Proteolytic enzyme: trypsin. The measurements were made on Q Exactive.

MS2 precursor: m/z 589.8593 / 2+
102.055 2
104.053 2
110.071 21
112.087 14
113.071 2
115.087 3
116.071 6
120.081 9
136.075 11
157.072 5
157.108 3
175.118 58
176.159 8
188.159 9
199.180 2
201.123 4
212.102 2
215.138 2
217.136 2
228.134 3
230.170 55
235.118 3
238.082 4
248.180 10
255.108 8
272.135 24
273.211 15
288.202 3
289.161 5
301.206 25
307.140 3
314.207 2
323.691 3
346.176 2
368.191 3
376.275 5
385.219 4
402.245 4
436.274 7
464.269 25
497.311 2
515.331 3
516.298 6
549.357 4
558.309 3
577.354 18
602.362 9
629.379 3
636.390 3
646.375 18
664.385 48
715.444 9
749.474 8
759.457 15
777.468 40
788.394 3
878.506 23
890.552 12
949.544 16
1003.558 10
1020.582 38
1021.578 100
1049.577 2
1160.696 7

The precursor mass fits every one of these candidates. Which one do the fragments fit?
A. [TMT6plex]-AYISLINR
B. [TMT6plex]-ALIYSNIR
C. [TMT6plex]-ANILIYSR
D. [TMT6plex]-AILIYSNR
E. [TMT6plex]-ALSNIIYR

The answer is A, [TMT6plex]-AYISLINR.

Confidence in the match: confident, 99%
Assignments: {"y1": 175.118, "cleaved tag": 230.170, "b4": 664.385, "b5": 777.468, "b2": 464.269, "b1": 301.206, "y2-NH3": 272.135, "y7": 878.506, "b3": 577.354, "b4-H2O": 646.375, "a1": 273.211, "b5-H2O": 759.457, "immonium R-NH3": 112.087, "b6": 890.552, "immonium Y": 136.075, "y5": 602.362, "y6": 715.444, "a5": 749.474, "a2": 436.274, "y2": 289.161, "y3": 402.245, "IS internal": 201.123, "y3-NH3": 385.219, "a3": 549.357, "y4": 515.331, "IN internal": 228.134, "a4": 636.390, "y1-H2O": 157.108, "ISL internal": 314.207}